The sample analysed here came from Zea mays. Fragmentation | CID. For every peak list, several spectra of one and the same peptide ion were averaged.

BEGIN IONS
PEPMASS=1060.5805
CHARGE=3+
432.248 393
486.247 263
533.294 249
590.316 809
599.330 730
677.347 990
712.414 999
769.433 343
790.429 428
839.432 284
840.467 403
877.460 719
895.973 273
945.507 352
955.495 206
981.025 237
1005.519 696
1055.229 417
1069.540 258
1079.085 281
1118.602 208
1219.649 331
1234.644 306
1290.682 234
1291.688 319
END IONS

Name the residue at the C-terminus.
The residue is arginine (R).

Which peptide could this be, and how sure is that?
ATAELLLGADNPVINQGLVATLQSLSGTGSLR
Certainty: high, 99%
Other possibilities: -

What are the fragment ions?
mz,ion
432.248,y(4)
533.294,y(5)
590.316,y(6)
677.347,y(7)
790.429,y(8)
877.460,y(9)
1005.519,y(10)
1118.602,y(11)
1219.649,y(12)
1290.682,y(13)
1234.644,y(25)(2+)
486.247,b(5)
599.330,b(6)
712.414,b(7)
769.433,b(8)
840.467,b(9)
955.495,b(10)
1069.540,b(11)
1291.688,y(13)+i

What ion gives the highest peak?
m/z 712.414 = b(7); the first 7 residues (ATAELLL), charge 1+.

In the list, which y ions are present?
y4, y5, y6, y7, y8, y9, y10, y11, y12, y13 and y25.

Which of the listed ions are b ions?
b5, b6, b7, b8, b9, b10 and b11.

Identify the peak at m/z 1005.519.
m/z: 1005.519 | Ion: y(10) | Description: the last 10 residues (QSLSGTGSLR), charge 1+